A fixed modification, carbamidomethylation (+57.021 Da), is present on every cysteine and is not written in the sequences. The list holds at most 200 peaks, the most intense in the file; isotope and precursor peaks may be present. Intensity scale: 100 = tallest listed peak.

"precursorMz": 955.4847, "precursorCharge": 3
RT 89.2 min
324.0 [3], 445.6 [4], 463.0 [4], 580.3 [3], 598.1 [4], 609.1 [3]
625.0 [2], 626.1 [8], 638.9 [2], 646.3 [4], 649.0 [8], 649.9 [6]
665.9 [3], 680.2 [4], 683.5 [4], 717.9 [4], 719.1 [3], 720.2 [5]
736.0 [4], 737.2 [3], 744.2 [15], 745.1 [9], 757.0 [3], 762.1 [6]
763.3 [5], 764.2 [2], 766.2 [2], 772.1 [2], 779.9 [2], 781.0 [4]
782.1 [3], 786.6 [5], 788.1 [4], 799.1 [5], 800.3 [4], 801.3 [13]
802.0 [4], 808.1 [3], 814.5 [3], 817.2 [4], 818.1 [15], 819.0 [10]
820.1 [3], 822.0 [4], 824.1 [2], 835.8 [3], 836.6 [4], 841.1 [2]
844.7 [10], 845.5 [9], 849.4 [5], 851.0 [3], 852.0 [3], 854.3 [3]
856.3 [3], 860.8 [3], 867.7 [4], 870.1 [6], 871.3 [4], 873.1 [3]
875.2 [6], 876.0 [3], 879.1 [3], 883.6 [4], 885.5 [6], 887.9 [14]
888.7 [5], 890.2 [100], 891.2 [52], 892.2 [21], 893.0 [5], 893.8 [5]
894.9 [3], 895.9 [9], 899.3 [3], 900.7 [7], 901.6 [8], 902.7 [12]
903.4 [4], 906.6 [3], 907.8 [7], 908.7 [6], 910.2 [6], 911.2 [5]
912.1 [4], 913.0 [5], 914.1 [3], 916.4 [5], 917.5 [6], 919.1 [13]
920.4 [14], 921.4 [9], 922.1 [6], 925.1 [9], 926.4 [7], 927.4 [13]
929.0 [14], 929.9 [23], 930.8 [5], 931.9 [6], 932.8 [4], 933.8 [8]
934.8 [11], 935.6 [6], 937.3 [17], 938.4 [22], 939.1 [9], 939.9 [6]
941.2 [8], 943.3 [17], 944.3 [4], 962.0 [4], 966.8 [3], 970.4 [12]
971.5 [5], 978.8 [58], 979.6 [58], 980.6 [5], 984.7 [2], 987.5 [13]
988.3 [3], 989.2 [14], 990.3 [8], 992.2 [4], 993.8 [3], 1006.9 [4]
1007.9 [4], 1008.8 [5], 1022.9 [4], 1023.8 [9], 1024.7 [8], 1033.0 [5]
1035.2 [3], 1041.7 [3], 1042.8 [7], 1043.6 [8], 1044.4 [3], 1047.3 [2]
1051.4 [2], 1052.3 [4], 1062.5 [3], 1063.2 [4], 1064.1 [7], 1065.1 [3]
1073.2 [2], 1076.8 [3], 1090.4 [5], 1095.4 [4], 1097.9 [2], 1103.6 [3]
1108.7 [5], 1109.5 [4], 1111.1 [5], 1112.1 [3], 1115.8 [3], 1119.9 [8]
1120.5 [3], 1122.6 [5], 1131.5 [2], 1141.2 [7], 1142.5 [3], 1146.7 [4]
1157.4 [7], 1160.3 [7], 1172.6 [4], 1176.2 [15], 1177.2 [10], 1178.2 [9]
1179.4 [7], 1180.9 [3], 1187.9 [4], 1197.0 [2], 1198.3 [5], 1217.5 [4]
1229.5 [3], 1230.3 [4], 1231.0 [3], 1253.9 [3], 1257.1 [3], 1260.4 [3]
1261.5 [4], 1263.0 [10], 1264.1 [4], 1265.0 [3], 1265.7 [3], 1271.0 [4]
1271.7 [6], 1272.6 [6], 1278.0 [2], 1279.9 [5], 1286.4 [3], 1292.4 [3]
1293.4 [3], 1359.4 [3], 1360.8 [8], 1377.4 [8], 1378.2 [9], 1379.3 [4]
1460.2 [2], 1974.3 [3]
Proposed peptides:
1. YCPNALVNMISNPVNSTVPIASEVFK 0.90
PTMs: only the fixed ones | Precursor error: +2.6 ppm | Matched intensity: 30% | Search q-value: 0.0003 | Neutral mass: 2863.432 Da
Assigned peaks:
  890.2 y_8
  978.8 b_18-H2O^2+
  891.2 y_8 13C
  938.4 b_17^2+
  744.2 y_14^2+
  818.1 b_7
  1176.2 b_10
  887.9 b_16^2+
  989.2 y_9
  801.3 y_15^2+
  987.5 b_18^2+
  844.7 y_16^2+ or b_15^2+
  819.0 b_7 13C
  1177.2 b_10 13C
  1023.8 y_19^2+
  901.6 y_17^2+
  1377.4 b_12
  990.3 y_9 13C
  1090.4 y_10
  1063.2 b_9
  609.1 y_5

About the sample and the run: The protease here was trypsin. Fragmentation: CID. MS2 resolution: low (0.5 m/z tolerance).